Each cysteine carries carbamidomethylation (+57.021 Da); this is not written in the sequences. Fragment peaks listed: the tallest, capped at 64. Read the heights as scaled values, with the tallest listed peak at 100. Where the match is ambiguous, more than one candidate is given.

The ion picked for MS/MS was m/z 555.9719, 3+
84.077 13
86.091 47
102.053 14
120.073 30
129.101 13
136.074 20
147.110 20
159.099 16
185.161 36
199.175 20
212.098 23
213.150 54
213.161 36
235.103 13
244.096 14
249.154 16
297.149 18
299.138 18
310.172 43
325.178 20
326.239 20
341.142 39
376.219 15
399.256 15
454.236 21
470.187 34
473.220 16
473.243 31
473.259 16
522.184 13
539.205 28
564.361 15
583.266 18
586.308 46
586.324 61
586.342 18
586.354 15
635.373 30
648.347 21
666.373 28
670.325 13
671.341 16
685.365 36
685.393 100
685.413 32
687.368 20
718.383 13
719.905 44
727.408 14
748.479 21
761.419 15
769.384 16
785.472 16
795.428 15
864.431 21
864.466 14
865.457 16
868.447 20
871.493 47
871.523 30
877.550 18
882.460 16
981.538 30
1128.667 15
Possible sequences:
  IVIPNEESVVIYYK 99%
Theoretical neutral mass: 1664.9025 Da | Error: -5.2 ppm | Matched intensity: 35% | Protein's organism: Homo sapiens | Order not fixed by the main ion series: I1-V2, P4-E6
Fragment matches: {"y1-H2O": 129.101, "Imm-Y": 136.074, "y1": 147.110, "b2": 213.161, "y2": 310.172, "b3": 326.239, "internal-PNEE": 470.187, "y3": 473.243, "y4": 586.324, "b6": 666.373, "y5": 685.393, "y12-H2O²⁺": 718.383, "b7": 795.428, "b8-H2O": 864.431, "y7": 871.493, "b8": 882.460, "b9": 981.538}

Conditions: The sample originates from Homo sapiens. Deep proteome profiling of a human induced pluripotent stem cell line by single-shot LC-MS/MS on a two-meter monolithic silica C18 capillary column without prefractionation. there are no experimental groups. Conditions of this sample: strain: 414C2 induced pluripotent stem cell line; material: cells. Proteolysis: trypsin. MS used: TripleTOF 5600.